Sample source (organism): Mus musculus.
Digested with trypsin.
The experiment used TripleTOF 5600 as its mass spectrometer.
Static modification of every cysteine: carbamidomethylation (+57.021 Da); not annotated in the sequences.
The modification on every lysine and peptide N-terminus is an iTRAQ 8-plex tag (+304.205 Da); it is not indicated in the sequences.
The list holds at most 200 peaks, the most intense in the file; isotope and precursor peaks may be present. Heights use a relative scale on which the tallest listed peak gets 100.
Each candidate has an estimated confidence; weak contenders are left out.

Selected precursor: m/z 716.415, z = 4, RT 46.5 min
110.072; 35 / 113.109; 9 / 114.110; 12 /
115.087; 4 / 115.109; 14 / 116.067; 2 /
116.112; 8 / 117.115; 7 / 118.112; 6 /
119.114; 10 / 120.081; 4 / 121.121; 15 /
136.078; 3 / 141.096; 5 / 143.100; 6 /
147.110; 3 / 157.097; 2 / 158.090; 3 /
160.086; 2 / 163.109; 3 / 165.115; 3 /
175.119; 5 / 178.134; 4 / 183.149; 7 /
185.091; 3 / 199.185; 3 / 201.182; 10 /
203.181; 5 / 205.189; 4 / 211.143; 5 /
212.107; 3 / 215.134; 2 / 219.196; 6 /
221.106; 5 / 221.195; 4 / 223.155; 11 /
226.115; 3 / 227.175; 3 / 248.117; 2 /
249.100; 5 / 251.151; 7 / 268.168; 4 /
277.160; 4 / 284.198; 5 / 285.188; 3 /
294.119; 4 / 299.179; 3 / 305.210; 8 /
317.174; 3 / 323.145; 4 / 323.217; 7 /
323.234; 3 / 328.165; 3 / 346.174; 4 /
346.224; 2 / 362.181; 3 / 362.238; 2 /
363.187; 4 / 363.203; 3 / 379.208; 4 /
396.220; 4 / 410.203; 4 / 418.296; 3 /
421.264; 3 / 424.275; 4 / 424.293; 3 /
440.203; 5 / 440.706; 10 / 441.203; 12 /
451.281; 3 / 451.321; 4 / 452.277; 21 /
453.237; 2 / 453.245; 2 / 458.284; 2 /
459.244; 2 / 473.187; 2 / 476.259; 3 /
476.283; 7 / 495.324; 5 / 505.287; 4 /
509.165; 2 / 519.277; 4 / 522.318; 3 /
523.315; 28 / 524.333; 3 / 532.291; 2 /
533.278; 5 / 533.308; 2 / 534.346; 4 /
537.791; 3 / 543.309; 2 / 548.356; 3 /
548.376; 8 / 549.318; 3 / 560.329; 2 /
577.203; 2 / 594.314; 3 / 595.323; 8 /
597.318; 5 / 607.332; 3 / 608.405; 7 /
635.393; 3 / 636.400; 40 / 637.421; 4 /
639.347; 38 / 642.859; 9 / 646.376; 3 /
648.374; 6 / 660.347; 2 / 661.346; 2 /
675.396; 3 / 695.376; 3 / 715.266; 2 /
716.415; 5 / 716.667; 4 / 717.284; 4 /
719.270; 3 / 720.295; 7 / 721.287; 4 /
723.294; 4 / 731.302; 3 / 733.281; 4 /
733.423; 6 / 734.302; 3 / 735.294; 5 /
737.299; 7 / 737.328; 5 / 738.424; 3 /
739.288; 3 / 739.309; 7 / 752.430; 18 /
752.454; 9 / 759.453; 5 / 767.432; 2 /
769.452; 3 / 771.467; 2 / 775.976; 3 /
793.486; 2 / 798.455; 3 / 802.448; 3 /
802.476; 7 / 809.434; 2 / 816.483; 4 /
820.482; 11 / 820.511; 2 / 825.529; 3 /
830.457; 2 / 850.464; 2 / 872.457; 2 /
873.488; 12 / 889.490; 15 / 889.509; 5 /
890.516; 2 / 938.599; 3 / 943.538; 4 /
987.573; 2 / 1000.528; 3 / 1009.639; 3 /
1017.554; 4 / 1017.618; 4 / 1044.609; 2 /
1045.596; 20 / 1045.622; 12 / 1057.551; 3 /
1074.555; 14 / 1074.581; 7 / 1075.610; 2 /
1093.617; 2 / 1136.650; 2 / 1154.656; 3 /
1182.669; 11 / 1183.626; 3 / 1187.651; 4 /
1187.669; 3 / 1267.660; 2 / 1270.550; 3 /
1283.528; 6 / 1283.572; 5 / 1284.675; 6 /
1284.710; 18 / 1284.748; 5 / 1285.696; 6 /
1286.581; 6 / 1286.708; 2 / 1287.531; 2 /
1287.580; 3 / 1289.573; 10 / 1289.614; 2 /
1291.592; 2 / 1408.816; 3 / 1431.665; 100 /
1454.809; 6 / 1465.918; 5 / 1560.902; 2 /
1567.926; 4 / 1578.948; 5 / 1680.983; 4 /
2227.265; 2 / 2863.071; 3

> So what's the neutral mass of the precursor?
2861.631 Da, i.e. (m/z − 1.00728) × 4.

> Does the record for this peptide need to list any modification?
Nope.

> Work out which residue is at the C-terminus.
It is arginine (R).

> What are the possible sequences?
FALPSPQHILGLPIGQHIYLSTR
ID confidence: 0.99

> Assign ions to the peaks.
b3 636.400 | y5 639.347 | imm H 110.072 | b2 523.315 | b1 452.277 | b7 1045.596 | y6 752.430 | y11 1284.710 | y7 889.490 | reporter 121.121 | reporter 115.109 | reporter 114.110 | b5 820.482 | internal HI-CO 223.155 | b8 1182.669 | reporter 119.114 | reporter 113.109 | y11++ 642.859 | reporter 116.112 | y4 476.283 | reporter 117.115 | internal HI 251.151 | y9 1074.581 | a3 608.405 | internal LP-CO 183.149 | b5-H2O 802.476 | b9++ 648.374 | b11++ 733.423 | y13 1454.809 | reporter 118.112 | precursor++++ 716.415 | b12 1578.948 | y1 175.119 | internal ILG 284.198 | a2 495.324 | internal LP 211.143 | y8 1017.554 | internal QHI 379.208 | internal GQH 323.145 | y3-NH3 346.174 | y15 1680.983 | internal PSPQ 410.203 | y10 1187.651 | y14 1567.926 | internal GLP 268.168 | precursor++++ iso1 716.667 | imm Y 136.078 | internal PQHI 476.259 | y9-NH3 1057.551 | a1 424.293 | a8 1154.656 | b10 1408.816 | internal IL 227.175 | y3 363.203 | y1-NH3 158.090 | internal PS 185.091 | y8-NH3 1000.528 | y9++ 537.791 | y20 2227.265 | internal PS-CO 157.097 | y7-NH3 872.457 | internal PSPQHI 660.347 | y11-NH3 1267.660 | b12-H2O 1560.902 | b16++ 987.573

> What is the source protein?
NADH-cytochrome b5 reductase 3 (Cyb5r3, Q9DCN2), residues 62 to 84.